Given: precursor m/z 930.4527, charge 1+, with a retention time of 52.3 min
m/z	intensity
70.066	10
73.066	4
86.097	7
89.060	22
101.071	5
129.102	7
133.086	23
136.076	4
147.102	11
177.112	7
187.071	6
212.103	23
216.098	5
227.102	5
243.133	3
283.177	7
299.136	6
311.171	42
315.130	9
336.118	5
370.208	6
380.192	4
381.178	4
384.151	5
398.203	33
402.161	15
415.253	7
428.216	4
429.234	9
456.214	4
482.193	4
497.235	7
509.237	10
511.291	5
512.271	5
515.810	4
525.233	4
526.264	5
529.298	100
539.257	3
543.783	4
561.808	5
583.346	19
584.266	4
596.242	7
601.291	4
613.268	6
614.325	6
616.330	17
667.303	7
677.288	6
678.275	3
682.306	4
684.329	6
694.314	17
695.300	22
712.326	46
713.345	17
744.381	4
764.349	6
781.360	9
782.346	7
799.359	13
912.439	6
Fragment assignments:
mz,ion
529.298,y5
712.326,b7
311.171,int. PNV
398.203,int. SPNV
212.103,int. PN
695.300,b7-NH3
694.314,b7-H2O
616.330,y6
402.161,b4
799.359,b8
70.066,immonium P
315.130,b3
86.097,immonium L/I
684.329,a7
912.439,parent-H2O
187.071,b2
299.136,int. SPN
511.291,y5-H2O
512.271,y5-NH3
384.151,b4-H2O
101.071,immonium Q
216.098,int. QS
482.193,b5-NH3
744.381,y7
Candidates, best first:
1) GEQSPNVSL: 0.99
Mods: none
Monoisotopic mass: 929.4454 Da
Share of listed intensity explained: 59%
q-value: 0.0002
Protein match: DDB1- and CUL4-associated factor 6 (DCAF6, Q58WW2)
Organism: Homo sapiens
Observed mass: 929.445 Da

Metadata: The specimen is from Homo sapiens. Sample details: strain: HMy2.C1R transfected with HLA-B*40:02; material: B lymphoblastoid cells; extract: HLA class I-bound peptides (W6/32 immunoaffinity, acid elution). There was no protease digestion in this experiment. Spectra were recorded on Q Exactive using HCD fragmentation.